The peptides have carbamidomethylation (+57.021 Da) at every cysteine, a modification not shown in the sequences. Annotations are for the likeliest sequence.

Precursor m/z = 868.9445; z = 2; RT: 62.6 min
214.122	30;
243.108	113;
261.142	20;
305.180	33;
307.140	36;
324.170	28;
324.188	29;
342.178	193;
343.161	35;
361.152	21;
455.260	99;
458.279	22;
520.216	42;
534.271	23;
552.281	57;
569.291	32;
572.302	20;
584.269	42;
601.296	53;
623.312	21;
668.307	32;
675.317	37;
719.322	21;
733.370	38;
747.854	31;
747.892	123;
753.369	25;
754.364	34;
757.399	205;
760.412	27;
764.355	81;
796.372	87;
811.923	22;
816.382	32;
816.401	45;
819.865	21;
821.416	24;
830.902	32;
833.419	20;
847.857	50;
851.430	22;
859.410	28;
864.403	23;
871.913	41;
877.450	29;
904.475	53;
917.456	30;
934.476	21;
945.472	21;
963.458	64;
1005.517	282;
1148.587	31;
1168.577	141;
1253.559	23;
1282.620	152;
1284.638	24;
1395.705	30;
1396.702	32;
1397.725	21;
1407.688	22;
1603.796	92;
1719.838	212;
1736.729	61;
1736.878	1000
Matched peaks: {"305.180": "y3 +TGK", "757.399": "y7", "904.475": "y8 +F", "1005.517": "y9 +T", "1168.577": "y10 +Y", "1282.620": "y11 +N", "1395.705": "y12 +L", "747.892": "y13(2+) +V", "811.923": "y14(2+) +Q", "243.108": "b2 +NQ", "342.178": "b3 +V", "455.260": "b4 +L", "833.419": "b7 +NYT", "1148.587": "b10 +FPA", "324.170": "b3-H2O", "552.281": "b5-NH3", "816.382": "b7-NH3", "963.458": "b8-NH3", "1736.878": "parent", "1396.702": "y12 isotope"}
Rank 1: NQVLNYTFPAHFTGK (99%)
Calculated mass: 1735.8682 Da; Error: +3.6 ppm; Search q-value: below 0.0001; Source protein: Phosphoribosylformylglycinamidine synthase (purL, A0A1J7BM76); Taxon: Flavobacterium johnsoniae; Residues the ladder does not order: P9-A10, H11-F12, T13-K15

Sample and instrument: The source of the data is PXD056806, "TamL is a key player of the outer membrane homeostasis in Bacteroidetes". Origin (species): Flavobacterium johnsoniae. Sample conditions: medium: CYE medium. Proteins were proteolysed with trypsin. Data acquired on timsTOF Pro.